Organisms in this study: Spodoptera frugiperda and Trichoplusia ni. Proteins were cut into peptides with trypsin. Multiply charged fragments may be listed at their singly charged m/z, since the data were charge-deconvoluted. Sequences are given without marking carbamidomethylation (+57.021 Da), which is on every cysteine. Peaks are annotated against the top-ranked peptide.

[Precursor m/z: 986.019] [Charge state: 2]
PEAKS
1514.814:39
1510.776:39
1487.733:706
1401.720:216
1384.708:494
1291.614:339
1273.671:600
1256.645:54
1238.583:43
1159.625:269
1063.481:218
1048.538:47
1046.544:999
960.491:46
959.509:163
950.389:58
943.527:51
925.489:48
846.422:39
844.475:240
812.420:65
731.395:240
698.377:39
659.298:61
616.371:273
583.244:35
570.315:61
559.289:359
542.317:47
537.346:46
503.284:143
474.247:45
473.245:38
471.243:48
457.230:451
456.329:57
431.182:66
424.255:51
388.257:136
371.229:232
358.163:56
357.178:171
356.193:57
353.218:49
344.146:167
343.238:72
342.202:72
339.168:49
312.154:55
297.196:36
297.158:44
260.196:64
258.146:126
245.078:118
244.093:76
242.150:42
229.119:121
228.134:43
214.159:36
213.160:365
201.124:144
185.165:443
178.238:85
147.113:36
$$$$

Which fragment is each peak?
y1+ +K	147.113
y2+ +L	260.196
y3+ +Q	388.257
y4+ +D	503.284
y5+ +L	616.371
y6+ +D	731.395
y7+ +I	844.475
y8+ +D	959.509
y9+ +S	1046.544
y10+ +I	1159.625
y11+ +N	1273.671
y12+ +Q	1401.720
y13+ +I	1514.814
b2+ +LV	213.160
b3+ +E	342.202
b4+ +D	457.230
b5+ +I	570.315
b6+ +Q	698.377
b7+ +N	812.420
b8+ +I	925.489
y3-NH3+	371.229
y8-H2O++	471.243
y11-NH3+	1256.645
y12-NH3+	1384.708
a2+	185.165
a5+	542.317
int. IS	201.124
int. NI	228.134
int. VE	229.119
int. IQ	242.150
int. DQ	244.093
int. ED	245.078
int. VED	344.146
int. IQN	356.193
int. DIQ	357.178
int. EDI	358.163
int. SDID	431.182

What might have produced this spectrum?
LVEDIQNISDIDLDQLK
Estimated confidence: near certain, 99%

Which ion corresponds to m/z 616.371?
m/z 616.371, ion y5+, the last 5 residues (LDQLK), charge 1+.

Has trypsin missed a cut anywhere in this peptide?
None present.

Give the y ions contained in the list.
y1, y2, y3, y4, y5, y6, y7, y8, y9, y10, y11, y12 and y13.